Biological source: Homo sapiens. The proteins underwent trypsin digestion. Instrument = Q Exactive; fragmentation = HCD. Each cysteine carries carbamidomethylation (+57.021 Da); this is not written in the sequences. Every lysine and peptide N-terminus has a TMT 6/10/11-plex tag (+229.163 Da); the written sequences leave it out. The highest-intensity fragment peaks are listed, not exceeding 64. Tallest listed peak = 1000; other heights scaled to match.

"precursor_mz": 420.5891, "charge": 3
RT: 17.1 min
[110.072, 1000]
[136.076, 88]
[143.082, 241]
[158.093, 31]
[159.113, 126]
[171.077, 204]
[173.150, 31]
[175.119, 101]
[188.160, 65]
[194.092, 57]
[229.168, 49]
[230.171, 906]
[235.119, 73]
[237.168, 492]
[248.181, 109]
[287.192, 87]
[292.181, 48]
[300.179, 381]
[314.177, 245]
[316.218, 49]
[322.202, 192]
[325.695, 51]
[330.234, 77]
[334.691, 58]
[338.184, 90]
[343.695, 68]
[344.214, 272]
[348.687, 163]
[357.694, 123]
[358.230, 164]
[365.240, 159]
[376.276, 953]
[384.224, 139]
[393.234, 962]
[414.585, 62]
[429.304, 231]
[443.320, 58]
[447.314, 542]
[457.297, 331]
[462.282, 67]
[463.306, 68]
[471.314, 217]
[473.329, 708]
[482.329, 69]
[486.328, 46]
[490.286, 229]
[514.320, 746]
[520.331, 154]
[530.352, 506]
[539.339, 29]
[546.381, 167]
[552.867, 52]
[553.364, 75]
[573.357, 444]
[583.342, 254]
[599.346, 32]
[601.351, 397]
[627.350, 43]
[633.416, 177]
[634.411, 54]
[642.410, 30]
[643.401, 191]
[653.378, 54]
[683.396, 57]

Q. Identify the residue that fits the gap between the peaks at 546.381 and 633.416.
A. Measured gap 87.035 versus residue mass 87.032: a match to serine (S).

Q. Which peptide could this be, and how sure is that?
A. {"YPHSVAK": "99%"}

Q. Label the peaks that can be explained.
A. 110.07 [H immonium], 136.08 [Y immonium], 230.17 [cleaved tag], 314.18 [b3++], 348.69 [b4-H2O++], 357.69 [b4++], 365.24 [a1], 376.28 [y1], 393.23 [b1], 414.59 [prec-H2O+++], 429.30 [y2-H2O], 447.31 [y2], 490.29 [b2], 546.38 [y3], 599.35 [a3], 627.35 [b3], 633.42 [y4]

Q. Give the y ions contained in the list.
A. y1, y2, y3 and y4.

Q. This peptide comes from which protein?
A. Beta-glucuronidase (GUSB, P08236), residues 635 to 641.